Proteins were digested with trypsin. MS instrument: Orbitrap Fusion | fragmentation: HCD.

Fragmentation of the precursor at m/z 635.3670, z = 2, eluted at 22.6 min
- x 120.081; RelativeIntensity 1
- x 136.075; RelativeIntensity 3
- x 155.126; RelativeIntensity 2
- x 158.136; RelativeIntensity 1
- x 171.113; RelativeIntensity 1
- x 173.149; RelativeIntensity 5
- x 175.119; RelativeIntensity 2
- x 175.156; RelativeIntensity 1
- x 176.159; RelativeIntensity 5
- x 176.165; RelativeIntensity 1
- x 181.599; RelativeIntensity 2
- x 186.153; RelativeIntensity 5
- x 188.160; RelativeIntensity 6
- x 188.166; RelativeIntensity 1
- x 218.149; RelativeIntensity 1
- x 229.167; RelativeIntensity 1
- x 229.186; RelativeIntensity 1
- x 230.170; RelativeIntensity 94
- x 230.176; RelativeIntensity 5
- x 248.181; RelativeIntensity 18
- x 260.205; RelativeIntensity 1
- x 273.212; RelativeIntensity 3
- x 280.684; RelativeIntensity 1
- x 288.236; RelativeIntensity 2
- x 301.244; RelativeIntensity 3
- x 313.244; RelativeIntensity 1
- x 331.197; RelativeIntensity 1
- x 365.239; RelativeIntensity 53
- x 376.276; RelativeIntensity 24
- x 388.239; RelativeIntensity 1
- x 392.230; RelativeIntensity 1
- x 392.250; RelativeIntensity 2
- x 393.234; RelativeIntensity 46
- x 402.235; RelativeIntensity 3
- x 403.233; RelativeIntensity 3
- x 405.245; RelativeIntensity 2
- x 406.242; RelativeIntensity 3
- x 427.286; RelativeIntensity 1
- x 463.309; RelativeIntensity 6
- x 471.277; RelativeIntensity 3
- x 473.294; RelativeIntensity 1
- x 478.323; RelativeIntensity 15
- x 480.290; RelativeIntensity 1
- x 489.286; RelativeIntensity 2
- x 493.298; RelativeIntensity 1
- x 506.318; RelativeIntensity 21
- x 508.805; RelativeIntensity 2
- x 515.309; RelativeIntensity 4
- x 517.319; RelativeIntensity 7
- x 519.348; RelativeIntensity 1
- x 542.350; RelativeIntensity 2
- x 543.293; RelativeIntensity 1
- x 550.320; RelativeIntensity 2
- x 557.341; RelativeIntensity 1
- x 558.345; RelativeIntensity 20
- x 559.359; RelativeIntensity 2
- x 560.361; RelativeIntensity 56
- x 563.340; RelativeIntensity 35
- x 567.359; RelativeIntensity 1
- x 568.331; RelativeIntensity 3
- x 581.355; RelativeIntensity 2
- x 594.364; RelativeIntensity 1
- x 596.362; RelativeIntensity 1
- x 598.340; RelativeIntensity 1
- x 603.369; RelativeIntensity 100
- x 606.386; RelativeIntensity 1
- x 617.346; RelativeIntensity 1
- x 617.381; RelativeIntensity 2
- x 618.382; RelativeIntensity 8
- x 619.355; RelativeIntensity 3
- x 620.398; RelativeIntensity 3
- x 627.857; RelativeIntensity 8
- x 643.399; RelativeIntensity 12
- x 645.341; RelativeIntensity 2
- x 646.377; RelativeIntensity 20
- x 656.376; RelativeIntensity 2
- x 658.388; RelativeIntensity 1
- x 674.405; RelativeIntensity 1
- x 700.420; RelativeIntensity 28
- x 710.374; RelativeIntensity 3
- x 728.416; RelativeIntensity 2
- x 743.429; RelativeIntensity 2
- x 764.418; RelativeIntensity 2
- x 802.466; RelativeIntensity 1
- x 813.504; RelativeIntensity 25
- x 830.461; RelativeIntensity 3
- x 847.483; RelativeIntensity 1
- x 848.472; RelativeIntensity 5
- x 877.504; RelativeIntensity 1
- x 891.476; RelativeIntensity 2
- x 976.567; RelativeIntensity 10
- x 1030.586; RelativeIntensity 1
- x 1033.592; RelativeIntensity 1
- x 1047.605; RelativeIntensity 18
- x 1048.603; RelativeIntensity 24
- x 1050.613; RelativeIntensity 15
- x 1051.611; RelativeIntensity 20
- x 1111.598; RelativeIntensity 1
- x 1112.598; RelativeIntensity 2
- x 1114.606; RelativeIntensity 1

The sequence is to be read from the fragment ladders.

The 2+ precursor at m/z 635.3670 corresponds to a neutral mass of 1268.719 Da.

y fragments, read from the C-terminus, starting with one water and one proton (19.018):
y1 376.276: +357.258 = K(+229.16)
y2 463.309: +87.033 = S
y3 560.361: +97.052 = P
y5 764.418: +204.057 = a gap consistent with G + M(+15.99)
y6 877.504: +113.086 = L/I
From the last y ion to the intact peptide (MH+): 392.22 = Y with the terminal +229.16

With a proton (1.007) as the starting point, the b ladder from the N-terminus reads:
b1 393.234: +392.227 = Y with the terminal +229.16
b2 506.318: +113.084 = L/I
b3 563.340: +57.022 = G
b4 710.374: +147.034 = M(+15.99)
Gap from the last b ion to MH+ - H2O: 541.34 = a stretch of undetermined residues

Match = (tmt)-YLGM(ox)PSK(tmt), mass (calc.) = 1268.720 Da. Telling L from I takes more than these masses.

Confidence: 99%
Ion assignments: 376.276 = y1+, 463.309 = y2+, 560.361 = y3+, 764.418 = y5+, 877.504 = y6+, 393.234 = b1+, 506.318 = b2+, 563.340 = b3+, 710.374 = b4+, 542.350 = y3-H2O+, 643.399 = y4-CH4SO+, 700.420 = y5-CH4SO+, 813.504 = y6-CH4SO+, 646.377 = b4-CH4SO+, 743.429 = b5-CH4SO+, 830.461 = b6-CH4SO+, 365.239 = a1+, 478.323 = a2+, 603.369 = p-CH4SO++, 136.075 = Y immonium, 230.170 = tag ion